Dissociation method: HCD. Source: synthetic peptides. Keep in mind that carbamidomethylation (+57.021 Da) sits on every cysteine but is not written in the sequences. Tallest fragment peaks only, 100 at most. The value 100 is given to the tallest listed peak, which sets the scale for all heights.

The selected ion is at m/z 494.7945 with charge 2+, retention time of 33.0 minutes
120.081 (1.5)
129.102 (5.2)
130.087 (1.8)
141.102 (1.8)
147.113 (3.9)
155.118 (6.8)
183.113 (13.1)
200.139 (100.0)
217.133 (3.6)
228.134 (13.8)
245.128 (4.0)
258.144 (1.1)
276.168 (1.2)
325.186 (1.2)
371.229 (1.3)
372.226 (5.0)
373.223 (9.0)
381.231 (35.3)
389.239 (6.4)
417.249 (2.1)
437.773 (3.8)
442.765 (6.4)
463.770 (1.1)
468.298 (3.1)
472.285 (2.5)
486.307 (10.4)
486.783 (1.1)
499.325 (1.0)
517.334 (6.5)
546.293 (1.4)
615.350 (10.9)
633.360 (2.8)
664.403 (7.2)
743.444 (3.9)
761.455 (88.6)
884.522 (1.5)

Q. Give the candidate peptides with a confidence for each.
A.
1. NLPFKLEK | 99%

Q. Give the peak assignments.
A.
- F immonium, 120.081
- y1-H2O, 129.102
- y1-NH3, 130.087
- y1, 147.113
- a2, 200.139
- int PF-CO, 217.133
- b2, 228.134
- int PF, 245.128
- y2-H2O, 258.144
- int FK, 276.168
- b3, 325.186
- y3-H2O, 371.229
- y6-H2O(2+), 372.226
- int PFK, 373.223
- y6(2+), 381.231
- y3, 389.239
- y7(2+), 437.773
- int LPFK, 486.307
- y4-H2O, 499.325
- y4, 517.334
- int PFKLE, 615.350
- y5, 664.403
- y6-H2O, 743.444
- y6, 761.455